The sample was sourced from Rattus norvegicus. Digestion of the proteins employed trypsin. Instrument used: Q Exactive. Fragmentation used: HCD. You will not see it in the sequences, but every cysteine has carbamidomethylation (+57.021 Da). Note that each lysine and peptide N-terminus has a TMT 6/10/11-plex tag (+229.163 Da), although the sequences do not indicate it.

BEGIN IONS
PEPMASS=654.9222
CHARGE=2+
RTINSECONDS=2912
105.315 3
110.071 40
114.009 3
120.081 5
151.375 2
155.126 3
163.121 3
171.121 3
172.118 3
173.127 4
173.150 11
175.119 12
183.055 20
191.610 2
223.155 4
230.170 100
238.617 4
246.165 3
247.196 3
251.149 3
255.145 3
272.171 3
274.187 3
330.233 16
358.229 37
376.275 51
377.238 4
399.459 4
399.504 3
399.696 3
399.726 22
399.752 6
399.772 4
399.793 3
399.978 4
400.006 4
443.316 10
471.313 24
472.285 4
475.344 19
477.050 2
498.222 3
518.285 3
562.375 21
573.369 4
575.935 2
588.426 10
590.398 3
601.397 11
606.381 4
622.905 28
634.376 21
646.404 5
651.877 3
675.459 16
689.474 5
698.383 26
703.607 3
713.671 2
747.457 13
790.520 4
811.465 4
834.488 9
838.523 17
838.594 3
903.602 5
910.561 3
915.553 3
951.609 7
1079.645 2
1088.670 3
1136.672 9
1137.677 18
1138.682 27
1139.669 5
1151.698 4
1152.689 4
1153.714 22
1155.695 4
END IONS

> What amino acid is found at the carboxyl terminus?
Lysine, symbol K.

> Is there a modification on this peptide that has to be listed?
No.

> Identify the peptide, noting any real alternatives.
QLYLSVK
Match confidence: good

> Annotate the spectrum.
376.28  y1+
475.34  y2+
562.38  y3+
675.46  y4+
838.52  y5+
951.61  y6+
358.23  b1+
471.31  b2+
634.38  b3+
747.46  b4+
834.49  b5+
915.55  b6-H2O+
330.23  a1+
443.32  a2+
606.38  a3+
646.40  prec-NH3++
230.17  intact tag

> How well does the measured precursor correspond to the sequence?
The deviation from the calculated m/z of 654.9182 is +6.1 ppm.

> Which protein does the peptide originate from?
Euchromatic histone lysine methyltransferase 2 (Ehmt2, A0ABK0L391), residues 827 to 833.

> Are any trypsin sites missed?
There are none.

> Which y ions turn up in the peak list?
y1, y2, y3, y4, y5 and y6.